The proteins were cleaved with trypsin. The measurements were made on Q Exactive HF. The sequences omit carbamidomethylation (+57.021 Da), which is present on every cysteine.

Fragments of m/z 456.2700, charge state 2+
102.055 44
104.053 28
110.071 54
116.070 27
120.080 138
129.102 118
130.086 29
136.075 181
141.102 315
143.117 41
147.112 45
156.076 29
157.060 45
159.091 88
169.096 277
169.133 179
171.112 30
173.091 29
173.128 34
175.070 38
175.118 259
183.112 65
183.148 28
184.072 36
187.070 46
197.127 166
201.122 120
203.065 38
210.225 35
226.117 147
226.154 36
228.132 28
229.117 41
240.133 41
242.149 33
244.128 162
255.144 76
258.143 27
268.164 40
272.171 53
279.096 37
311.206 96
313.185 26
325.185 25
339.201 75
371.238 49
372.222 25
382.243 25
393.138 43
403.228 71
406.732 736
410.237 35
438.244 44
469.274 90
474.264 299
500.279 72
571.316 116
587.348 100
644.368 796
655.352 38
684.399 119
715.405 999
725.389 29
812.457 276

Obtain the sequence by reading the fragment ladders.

The precursor sits at m/z 456.2700 with charge 2+, so the neutral mass is 910.525 Da.

y series, C-terminal residue first, counted from water plus a proton (19.018):
y1 175.118: +156.100 = R
y3 403.228: +228.110 = a gap consistent with D + L/I, or E + V, or M + P
y4 474.264: +71.036 = A
y5 587.348: +113.084 = L/I
y6 644.368: +57.020 = G
y7 715.405: +71.037 = A
y8 812.457: +97.052 = P
Step from the last y ion to MH+: 99.08 = V

b series, read from the N-terminus, starting from a proton (1.007):
b2 197.127: +196.120 = a gap consistent with P + V
b3 268.164: +71.037 = A
b4 325.185: +57.021 = G

The steps fix VPAGLA<228.110>R, where a mass stands for residues that they leave open. Any L could be I.

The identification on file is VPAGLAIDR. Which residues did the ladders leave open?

ID weighs 228.111, for the gap of 228.110.
Total: 910.524 Da calculated, 910.525 Da from the precursor.

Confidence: almost certain, 99%
Fragment ions: 141.10 = int. PA-CO | 143.12 = int. GL-CO | 169.10 = int. PA | 169.13 = a2 | 171.11 = int. GL | 175.12 = y1 | 197.13 = b2 | 201.12 = int. ID-CO | 226.12 = int. PAG | 229.12 = int. ID | 242.15 = int. AGL | 268.16 = b3 | 313.19 = int. AGLA | 325.19 = b4 | 339.20 = int. PAGL | 403.23 = y3 | 406.73 = y8++ | 410.24 = int. PAGLA | 474.26 = y4 | 587.35 = y5 | 644.37 = y6 | 715.41 = y7 | 812.46 = y8